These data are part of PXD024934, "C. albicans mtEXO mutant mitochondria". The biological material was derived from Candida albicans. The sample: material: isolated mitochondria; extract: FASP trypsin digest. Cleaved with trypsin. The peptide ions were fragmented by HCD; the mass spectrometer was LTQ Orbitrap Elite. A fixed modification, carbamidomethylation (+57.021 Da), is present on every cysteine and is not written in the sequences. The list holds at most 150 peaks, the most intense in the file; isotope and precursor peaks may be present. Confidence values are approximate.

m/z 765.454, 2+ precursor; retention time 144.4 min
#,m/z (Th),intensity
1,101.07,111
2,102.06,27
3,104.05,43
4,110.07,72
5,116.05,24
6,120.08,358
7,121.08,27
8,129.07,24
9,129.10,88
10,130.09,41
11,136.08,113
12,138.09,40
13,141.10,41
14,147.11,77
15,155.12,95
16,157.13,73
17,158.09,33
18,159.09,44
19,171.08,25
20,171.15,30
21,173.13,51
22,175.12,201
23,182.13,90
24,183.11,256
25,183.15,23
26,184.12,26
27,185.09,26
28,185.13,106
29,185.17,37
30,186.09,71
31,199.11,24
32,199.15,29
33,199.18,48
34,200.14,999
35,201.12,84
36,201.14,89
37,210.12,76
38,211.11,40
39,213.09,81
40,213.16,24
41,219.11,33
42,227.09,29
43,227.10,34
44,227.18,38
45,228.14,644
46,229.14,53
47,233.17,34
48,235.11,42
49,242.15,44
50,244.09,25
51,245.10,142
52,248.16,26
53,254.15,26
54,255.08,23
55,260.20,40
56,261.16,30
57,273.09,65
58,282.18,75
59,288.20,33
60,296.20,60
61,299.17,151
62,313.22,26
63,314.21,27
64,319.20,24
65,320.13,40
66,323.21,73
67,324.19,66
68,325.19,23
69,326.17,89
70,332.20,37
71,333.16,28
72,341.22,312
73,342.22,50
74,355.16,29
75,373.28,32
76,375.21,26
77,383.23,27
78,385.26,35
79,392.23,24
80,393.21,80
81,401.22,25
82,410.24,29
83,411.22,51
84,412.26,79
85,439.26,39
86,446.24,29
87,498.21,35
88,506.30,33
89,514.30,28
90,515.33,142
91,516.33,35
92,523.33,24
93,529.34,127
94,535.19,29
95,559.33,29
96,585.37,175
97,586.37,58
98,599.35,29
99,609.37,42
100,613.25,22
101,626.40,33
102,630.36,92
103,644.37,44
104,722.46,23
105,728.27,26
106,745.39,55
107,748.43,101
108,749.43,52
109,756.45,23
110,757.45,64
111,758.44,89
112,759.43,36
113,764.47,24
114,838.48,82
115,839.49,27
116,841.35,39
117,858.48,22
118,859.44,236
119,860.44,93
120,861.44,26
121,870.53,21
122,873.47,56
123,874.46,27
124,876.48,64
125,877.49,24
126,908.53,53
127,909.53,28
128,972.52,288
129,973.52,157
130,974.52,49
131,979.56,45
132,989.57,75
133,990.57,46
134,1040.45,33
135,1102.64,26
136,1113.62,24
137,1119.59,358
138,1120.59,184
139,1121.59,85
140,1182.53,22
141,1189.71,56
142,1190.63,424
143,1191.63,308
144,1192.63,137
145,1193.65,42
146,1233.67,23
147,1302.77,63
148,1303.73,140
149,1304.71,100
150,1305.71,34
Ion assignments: {"147.11": "y1+ +K", "260.20": "y2+ +L", "373.28": "y3+ +L", "585.37": "y5+ +PD", "748.43": "y6+ +Y", "876.48": "y7+ +Q", "989.57": "y8+ +L", "1302.77": "y11+ +LSL", "228.14": "b2+ +QV", "341.22": "b3+ +L", "129.10": "y1-H2O+", "130.09": "y1-NH3+", "858.48": "y7-H2O+", "210.12": "b2-H2O+", "211.11": "b2-NH3+", "323.21": "b3-H2O+", "324.19": "b3-NH3+", "410.24": "b4-H2O+", "523.33": "b5-H2O+", "101.07": "a1+", "200.14": "a2+", "313.22": "a3+", "756.45": "parent-H2O++", "296.20": "internal LSL-H2O", "314.21": "internal LSL", "326.17": "internal PDL", "136.08": "imm. Y", "201.14": "a2+ iso1", "229.14": "b2+ iso1", "325.19": "b3-NH3+ iso1", "342.22": "b3+ iso1", "586.37": "y5+ iso1", "749.43": "y6+ iso1", "877.49": "y7+ iso1", "990.57": "y8+ iso1"}
Shortlist:
1. QVLSLLQYPDLLK [0.99]
Modified residues: none | Theoretical neutral mass: 1528.8865 Da | Share of listed intensity explained: 33% | Protein: Glutamate pyruvate transaminase (ALT1, A0A1D8PJP4) | Position in protein: 101-113 | Neutral mass: 1528.893 Da
Apparently also in the isolation window: NLIAFLNDDNLIR [z=2] - y1+ 175.12, y2+ 288.20, y4+ 515.33, b5+ 559.33, y5+ 630.36, y6+ 745.39, y7+ 859.44, y8+ 972.52, y9+ 1119.59, y10+ 1190.63